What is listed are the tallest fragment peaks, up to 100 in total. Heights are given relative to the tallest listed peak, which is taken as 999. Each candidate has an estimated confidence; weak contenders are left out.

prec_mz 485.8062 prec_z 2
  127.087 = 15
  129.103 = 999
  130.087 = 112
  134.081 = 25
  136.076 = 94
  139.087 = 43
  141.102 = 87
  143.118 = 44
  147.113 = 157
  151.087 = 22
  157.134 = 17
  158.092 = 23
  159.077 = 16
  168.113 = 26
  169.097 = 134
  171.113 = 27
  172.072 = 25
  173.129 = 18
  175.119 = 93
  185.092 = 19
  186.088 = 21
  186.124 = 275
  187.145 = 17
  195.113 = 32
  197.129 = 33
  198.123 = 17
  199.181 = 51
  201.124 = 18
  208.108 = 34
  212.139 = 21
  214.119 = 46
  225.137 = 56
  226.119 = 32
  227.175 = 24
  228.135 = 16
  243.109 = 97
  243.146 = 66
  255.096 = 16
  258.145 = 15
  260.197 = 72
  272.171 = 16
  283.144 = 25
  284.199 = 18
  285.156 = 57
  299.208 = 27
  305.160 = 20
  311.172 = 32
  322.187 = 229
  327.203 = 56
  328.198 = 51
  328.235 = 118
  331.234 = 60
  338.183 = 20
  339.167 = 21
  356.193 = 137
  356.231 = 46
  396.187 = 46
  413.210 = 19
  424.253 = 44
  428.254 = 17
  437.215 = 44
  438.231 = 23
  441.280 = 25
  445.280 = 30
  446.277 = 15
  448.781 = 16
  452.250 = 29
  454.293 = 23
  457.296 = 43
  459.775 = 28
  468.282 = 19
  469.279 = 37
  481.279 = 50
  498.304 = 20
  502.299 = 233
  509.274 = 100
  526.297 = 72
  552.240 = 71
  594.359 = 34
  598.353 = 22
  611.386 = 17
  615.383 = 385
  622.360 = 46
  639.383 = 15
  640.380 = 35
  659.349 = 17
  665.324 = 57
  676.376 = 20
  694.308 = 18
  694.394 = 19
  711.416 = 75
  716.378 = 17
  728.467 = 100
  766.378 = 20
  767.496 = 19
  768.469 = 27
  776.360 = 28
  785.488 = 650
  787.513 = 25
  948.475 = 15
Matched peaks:
- y1 +K, 147.113
- y2 +I, 260.197
- y3 +A, 331.234
- y4 +N, 445.280
- y5 +G, 502.299
- y6 +L, 615.383
- y7 +I, 728.467
- y8 +G, 785.488
- y9^2 +K, 457.296
- b2 +GK, 186.124
- b3 +G, 243.146
- b4 +I, 356.231
- b7 +LGN, 640.380
- b8 +A, 711.416
- y1-H2O, 129.103
- y1-NH3, 130.087
- y4-NH3, 428.254
- y6-NH3, 598.353
- y8-NH3, 768.469
- y9-NH3^2, 448.781
- b2-H2O, 168.113
- b2-NH3, 169.097
- b3-H2O, 225.137
- b3-NH3, 226.119
- b8-NH3, 694.394
- a4, 328.235
- int(GI-CO), 143.118
- int(NA-CO), 158.092
- int(GI), 171.113
- int(GN), 172.072
- int(NA), 186.088
- int(IL-CO), 199.181
- int(IL), 227.175
- int(GNA), 243.109
- int(GIL), 284.199
- int(LGN), 285.156
- int(KGI), 299.208
- int(LGNA), 356.193
Interpretation: GKGILGNAIK
Estimated confidence: confident, 99%
Runners-up: nothing close
Molecular formula: C43H79N13O12
Calculated monoisotopic mass: 969.5971 Da
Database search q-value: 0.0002
Protein match: Phospholipid hydroperoxide glutathione peroxidase GPX4 (GPX4, P36969)
Species: Homo sapiens
Precursor neutral mass: 969.598 Da

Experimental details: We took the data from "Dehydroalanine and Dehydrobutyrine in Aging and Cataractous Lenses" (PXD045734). Derived from Homo sapiens. Protein digestion was performed with trypsin. MS instrument: Q Exactive | fragmentation: HCD.